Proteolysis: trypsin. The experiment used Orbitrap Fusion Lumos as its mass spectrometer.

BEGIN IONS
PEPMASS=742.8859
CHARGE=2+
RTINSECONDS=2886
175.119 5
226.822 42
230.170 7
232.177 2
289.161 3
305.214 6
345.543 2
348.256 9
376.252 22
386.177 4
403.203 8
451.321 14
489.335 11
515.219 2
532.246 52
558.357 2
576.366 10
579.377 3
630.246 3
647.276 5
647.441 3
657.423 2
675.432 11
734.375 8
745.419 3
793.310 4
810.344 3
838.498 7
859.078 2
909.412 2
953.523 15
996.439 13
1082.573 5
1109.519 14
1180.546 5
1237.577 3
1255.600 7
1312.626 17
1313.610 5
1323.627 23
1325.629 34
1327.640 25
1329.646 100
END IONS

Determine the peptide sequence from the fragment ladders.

The precursor at m/z 742.8859 with charge 2+ has a neutral mass of 1483.757 Da.

The y ladder begins at 19.018 (water plus a proton) and is read from the C-terminus:
y1 175.119: +156.101 = R
y2 289.161: +114.042 = N
y3 403.203: +114.042 = N
y4 532.246: +129.043 = E
y5 647.276: +115.030 = D
y6 810.344: +163.068 = Y
y7 909.412: +99.068 = V
y8 996.439: +87.027 = S
y9 1109.519: +113.080 = L/I
Between the last y ion and the whole peptide (MH+): 375.25 = A with the terminal +304.21

Beginning at a proton (1.007), read the b ions from the N-terminus:
b1 376.252: +375.245 = A with the terminal +304.21
b2 489.335: +113.083 = L/I
b3 576.366: +87.031 = S
b4 675.432: +99.066 = V
b5 838.498: +163.066 = Y
b6 953.523: +115.025 = D
b7 1082.573: +129.050 = E
The whole peptide (MH+ - H2O) lies 384.18 above the last b ion, matching a gap of unknown composition

This spectrum was matched to [+304.2071]-AISVYDENNR, which has a computed mass of 1483.759 Da. The steps do not tell L from I, so the letters chosen there are not shown by the ladders.

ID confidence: 0.99
Assigned peaks: 175.119 (y1), 289.161 (y2), 305.214 (intact tag), 348.256 (a1), 376.252 (b1), 386.177 (y3-17), 403.203 (y3), 489.335 (b2), 515.219 (y4-17), 532.246 (y4), 558.357 (b3-18), 576.366 (b3), 630.246 (y5-17), 647.276 (y5), 647.441 (a4), 657.423 (b4-18), 675.432 (b4), 734.375 (precursor-17^2+), 793.310 (y6-17), 810.344 (y6), 838.498 (b5), 909.412 (y7), 953.523 (b6), 996.439 (y8), 1082.573 (b7), 1109.519 (y9)